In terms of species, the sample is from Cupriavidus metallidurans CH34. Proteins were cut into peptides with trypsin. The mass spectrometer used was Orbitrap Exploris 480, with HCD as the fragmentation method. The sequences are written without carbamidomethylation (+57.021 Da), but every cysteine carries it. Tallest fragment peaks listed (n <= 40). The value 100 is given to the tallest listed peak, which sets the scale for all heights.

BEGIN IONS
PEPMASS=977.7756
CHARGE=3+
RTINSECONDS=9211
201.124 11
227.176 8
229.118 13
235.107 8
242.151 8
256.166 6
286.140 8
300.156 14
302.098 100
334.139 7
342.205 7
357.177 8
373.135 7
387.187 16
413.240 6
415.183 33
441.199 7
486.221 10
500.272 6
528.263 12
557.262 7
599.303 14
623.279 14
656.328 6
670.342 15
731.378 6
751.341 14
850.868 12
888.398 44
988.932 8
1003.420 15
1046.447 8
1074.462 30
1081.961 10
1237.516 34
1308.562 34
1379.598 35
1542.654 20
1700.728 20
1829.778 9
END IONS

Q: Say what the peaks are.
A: 201.124 (internal-DL-CO) | 227.176 (internal-LL) | 229.118 (internal-DL) | 235.107 (internal-YA) | 242.151 (internal-AAV) | 256.166 (internal-LAA) | 286.140 (internal-VAD) | 300.156 (internal-ADL) | 302.098 (b3) | 334.139 (internal-ADF) | 357.177 (internal-AVAD) | 387.187 (a4) | 413.240 (internal-ADLL) | 415.183 (b4) | 500.272 (a5) | 528.263 (b5) | 599.303 (b6) | 623.279 (y5) | 670.342 (b7) | 751.341 (y6) | 850.868 (y15++) | 888.398 (y7) | 988.932 (y17++) | 1003.420 (y8) | 1046.447 (y18++) | 1074.462 (y9) | 1081.961 (y19++) | 1237.516 (y10) | 1308.562 (y11) | 1379.598 (y12) | 1542.654 (y13) | 1700.728 (y15) | 1829.778 (y16)

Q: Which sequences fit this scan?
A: DADLLAAVADFEGTYAAYADHQSTMER
Assignment confidence: confident, 99%
Alternatives: nothing close

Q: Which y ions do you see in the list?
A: y5, y6, y7, y8, y9, y10, y11, y12, y13, y15, y16, y17, y18 and y19.

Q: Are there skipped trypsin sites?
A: No missed cleavages.